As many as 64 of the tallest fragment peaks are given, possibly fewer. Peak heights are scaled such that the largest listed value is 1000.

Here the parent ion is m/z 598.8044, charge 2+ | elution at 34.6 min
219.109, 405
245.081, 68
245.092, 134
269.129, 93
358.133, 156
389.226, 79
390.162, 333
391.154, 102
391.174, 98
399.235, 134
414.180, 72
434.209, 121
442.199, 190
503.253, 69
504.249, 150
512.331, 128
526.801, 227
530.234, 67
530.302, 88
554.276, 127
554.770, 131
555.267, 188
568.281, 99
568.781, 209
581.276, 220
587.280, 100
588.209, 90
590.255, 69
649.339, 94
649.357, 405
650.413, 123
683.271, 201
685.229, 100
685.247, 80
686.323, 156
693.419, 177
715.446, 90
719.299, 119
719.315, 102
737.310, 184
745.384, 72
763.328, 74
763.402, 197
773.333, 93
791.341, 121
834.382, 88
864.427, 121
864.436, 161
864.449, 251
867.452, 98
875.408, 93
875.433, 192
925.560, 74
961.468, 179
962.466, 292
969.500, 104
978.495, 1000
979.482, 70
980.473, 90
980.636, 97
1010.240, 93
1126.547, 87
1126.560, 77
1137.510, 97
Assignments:
649.357	y5
763.402	y6
864.449	y7
978.495	y8
434.209	b4
745.384	y6-H2O
961.468	y8-NH3
554.276	y9-H2O++
554.770	y9-NH3++
530.234	b5-H2O
791.341	b7-NH3
503.253	PYEI internal
Suggested sequence: AFNTNPYEIK - probable
Mods: none
Molecular formula: C55H81N13O17
Theoretical neutral mass: 1195.5873 Da
Intensity explained: 29%
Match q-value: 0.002
From protein: Gelsolin-like domain-containing protein (NEF87_000666, A0ABY6HLJ2)
Position in protein: 102-111
Taxon: Candidatus Lokiarchaeum
Stretches of unproven order: A1-F2, P6-K10

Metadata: The sample was prepared from Candidatus Lokiarchaeum ossiferum. Experimental condition: material: formaldehyde-crosslinked cell lysate; treatment: anti-Lokiactin antibody pull-down; extract: immunoprecipitation, on-bead digest. Proteins were digested with trypsin. The experiment used timsTOF HT as its mass spectrometer.